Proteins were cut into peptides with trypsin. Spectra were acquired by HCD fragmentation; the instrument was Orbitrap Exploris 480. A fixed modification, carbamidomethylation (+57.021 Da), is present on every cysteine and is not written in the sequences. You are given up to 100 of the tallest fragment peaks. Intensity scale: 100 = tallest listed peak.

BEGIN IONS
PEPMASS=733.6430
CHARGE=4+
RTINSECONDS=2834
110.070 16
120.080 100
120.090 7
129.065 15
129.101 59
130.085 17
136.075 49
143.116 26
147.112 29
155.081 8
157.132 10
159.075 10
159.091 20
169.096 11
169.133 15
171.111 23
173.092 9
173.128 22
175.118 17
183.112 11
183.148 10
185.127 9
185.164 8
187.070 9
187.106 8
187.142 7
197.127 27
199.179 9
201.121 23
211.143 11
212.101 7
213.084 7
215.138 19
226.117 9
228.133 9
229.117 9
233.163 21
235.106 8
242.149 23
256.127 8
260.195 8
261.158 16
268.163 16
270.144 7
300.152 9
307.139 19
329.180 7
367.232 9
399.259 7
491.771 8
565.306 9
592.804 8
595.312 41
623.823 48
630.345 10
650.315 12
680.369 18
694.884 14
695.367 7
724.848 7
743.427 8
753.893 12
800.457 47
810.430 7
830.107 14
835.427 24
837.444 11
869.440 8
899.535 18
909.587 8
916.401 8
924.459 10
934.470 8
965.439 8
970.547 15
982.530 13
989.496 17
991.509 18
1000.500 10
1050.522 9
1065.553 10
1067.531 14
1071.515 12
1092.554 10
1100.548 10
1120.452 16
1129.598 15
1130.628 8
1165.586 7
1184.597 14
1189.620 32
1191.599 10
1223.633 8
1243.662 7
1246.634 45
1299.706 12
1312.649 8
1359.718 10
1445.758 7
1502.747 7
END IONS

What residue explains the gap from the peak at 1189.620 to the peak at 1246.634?
Observed difference: 57.014. Matching residue: glycine (G). Residue mass: 57.021.

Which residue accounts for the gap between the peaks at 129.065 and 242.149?
gap=113.084; residue=leucine or isoleucine (L/I); residue mass=113.084

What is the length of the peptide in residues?
Its length is 28 residues.

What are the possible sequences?
AGLSDPNRPIGSFLFLGPTGVGKTELCK - 99%

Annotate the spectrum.
120.08  imm F
129.07  b2+
129.10  y1-H2O+
130.09  y1-NH3+
147.11  y1+
242.15  b3+
256.13  GPT internal
268.16  PIG internal
307.14  y2+
329.18  b4+
595.31  y11++
623.82  y12++
650.32  y5+
680.37  y13++
753.89  y14++
810.43  y15++
830.11  y23+++
835.43  y7+
991.51  y9+
1092.55  y10+
1165.59  b12+
1189.62  y11+
1246.63  y12+
1312.65  b13+
1359.72  y13+

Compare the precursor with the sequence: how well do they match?
The theoretical value, m/z 733.6404, yields a relative error of +3.6 ppm.